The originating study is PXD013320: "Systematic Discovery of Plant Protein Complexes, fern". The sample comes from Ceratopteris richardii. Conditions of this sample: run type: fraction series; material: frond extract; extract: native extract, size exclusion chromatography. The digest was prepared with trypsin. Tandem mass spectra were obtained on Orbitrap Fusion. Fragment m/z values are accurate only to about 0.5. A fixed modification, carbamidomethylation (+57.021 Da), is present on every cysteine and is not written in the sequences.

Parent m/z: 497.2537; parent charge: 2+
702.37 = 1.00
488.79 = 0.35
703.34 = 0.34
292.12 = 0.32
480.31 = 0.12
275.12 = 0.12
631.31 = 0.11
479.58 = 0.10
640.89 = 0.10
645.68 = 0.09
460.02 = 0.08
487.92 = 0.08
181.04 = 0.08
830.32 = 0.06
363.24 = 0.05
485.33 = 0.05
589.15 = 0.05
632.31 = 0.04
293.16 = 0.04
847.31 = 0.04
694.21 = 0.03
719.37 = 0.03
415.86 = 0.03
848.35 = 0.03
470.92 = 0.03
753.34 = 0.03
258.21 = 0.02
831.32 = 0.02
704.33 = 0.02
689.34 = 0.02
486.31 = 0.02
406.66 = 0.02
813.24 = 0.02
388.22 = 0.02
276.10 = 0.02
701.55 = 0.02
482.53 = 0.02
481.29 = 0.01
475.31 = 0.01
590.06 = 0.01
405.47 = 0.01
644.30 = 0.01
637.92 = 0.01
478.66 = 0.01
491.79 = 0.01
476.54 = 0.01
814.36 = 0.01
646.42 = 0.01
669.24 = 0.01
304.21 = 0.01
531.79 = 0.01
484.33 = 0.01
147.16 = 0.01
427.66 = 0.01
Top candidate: YQAENLQK
ID confidence: 99%
Modifications: none
Error: +0.1 ppm
Share of listed intensity explained: 62%
Bonds covered: 5 of 7
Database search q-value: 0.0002
Protein match: NADP-dependent oxidoreductase domain-containing protein (KP509_10G068000, A0A8T2U5X2)
Protein's organism: Ceratopteris richardii
Labelled peaks:
702.37 = 1.00 y6
488.79 = 0.35 none
703.34 = 0.34 y6 isotope
292.12 = 0.32 b2
480.31 = 0.12 none
275.12 = 0.12 y2 or b2-NH3
631.31 = 0.11 y5
479.58 = 0.10 none
640.89 = 0.10 none
645.68 = 0.09 none
460.02 = 0.08 none
487.92 = 0.08 none
181.04 = 0.08 none
830.32 = 0.06 b7-NH3
363.24 = 0.05 b3
485.33 = 0.05 y4-NH3
589.15 = 0.05 b5-NH3
632.31 = 0.04 y5 isotope
293.16 = 0.04 none
847.31 = 0.04 b7
694.21 = 0.03 none
719.37 = 0.03 b6
415.86 = 0.03 y7++
848.35 = 0.03 b7 isotope
470.92 = 0.03 none
753.34 = 0.03 none
258.21 = 0.02 y2-NH3
831.32 = 0.02 b7-NH3 isotope
704.33 = 0.02 none
689.34 = 0.02 none
486.31 = 0.02 y4-NH3 isotope
406.66 = 0.02 none
813.24 = 0.02 none
388.22 = 0.02 none
276.10 = 0.02 none
701.55 = 0.02 none
482.53 = 0.02 none
481.29 = 0.01 none
475.31 = 0.01 none
590.06 = 0.01 b5-NH3 isotope
405.47 = 0.01 none
644.30 = 0.01 none
637.92 = 0.01 none
478.66 = 0.01 none
491.79 = 0.01 none
476.54 = 0.01 none
814.36 = 0.01 none
646.42 = 0.01 none
669.24 = 0.01 none
304.21 = 0.01 none
531.79 = 0.01 none
484.33 = 0.01 none
147.16 = 0.01 none
427.66 = 0.01 none